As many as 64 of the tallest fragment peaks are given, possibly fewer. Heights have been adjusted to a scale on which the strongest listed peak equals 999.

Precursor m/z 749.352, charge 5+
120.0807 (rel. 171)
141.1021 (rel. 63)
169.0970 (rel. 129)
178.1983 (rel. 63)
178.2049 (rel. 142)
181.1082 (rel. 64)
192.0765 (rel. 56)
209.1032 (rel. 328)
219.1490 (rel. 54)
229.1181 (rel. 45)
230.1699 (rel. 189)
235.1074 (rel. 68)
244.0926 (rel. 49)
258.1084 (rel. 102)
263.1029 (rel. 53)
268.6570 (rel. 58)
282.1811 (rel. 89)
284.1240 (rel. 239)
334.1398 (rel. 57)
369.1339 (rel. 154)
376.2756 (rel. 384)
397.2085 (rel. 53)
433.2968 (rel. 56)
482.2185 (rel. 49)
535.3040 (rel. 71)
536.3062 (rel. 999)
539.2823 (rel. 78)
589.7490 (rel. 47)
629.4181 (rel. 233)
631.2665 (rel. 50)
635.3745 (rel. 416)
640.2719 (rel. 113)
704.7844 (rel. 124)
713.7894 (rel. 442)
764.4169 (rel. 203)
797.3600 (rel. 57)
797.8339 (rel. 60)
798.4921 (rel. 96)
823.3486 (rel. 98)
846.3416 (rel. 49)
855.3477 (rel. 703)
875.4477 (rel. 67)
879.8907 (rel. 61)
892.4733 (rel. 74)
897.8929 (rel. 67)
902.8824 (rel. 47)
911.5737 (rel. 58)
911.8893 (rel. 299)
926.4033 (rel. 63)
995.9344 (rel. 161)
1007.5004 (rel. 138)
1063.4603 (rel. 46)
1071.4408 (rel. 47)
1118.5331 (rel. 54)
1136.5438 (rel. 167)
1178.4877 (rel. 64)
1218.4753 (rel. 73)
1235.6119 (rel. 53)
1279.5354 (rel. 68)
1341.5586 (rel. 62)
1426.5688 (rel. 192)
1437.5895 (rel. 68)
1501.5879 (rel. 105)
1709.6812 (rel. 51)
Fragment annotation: y1+ at 376.2756; y2+ at 536.3062; y2++ at 268.6570; y3+ at 635.3745; y4+ at 764.4169; y5+ at 892.4733; y6+ at 1007.5004; y7+ at 1136.5438; y8+ at 1235.6119; b2+ at 209.1032; b3+ at 369.1339; b4+ at 482.2185; b7+ at 797.3600; b8+ at 926.4033; b9+ at 1063.4603; b10+ at 1178.4877; b10++ at 589.7490; b11+ at 1279.5354; b11++ at 640.2719; b12+ at 1426.5688; b12++ at 713.7894; b14++ at 797.8339; b15+ at 1709.6812; b15++ at 855.3477; b16++ at 911.8893; b18++ at 995.9344; y5-NH3+ at 875.4477; y7-H2O+ at 1118.5331; b11-H2O++ at 631.2665; b12-H2O++ at 704.7844; b15-H2O++ at 846.3416; b16-H2O++ at 902.8824; a2+ at 181.1082; PA-CO internal at 141.1021; PA internal at 169.0970; EV internal at 229.1181; DF-CO internal at 235.1074; DQ internal at 244.0926; QE internal at 258.1084; DF internal at 263.1029; LPA internal at 282.1811; PAD internal at 284.1240; ADF internal at 334.1398; PADL internal at 397.2085; PAIAAD internal at 539.2823; imm(F) at 120.0807; whole tag at 230.1699
ID: AHC[+57.0215]LSEVEHDTM[+15.9949]PADLPAIAADFVEDQEVC[+57.0215]K[+229.1629]
Probability: 99%
Competing matches: none in contention
Mods: carbamidomethylation on C3, oxidation on M12, carbamidomethylation on C30 and a TMT 6/10/11-plex tag on K31; Calculated mass: 3741.7164 Da; Matched intensity: 84%; Protein: Albumin (Alb, P07724); Residues: 311-341; Species: Mus musculus; Neutral mass: 3741.724 Da

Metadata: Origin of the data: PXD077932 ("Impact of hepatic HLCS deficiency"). The specimen is from Mus musculus. The sample: run type: fraction series; material: liver; genotype: Hlcs floxed; time: 24 h fasted; tmt mix: eGFP-injected control and iCre-injected Hlcs liver knockout; fraction: 12. The proteins had been digested by trypsin. Instrument used: Orbitrap Fusion Lumos. Fragmentation used: HCD.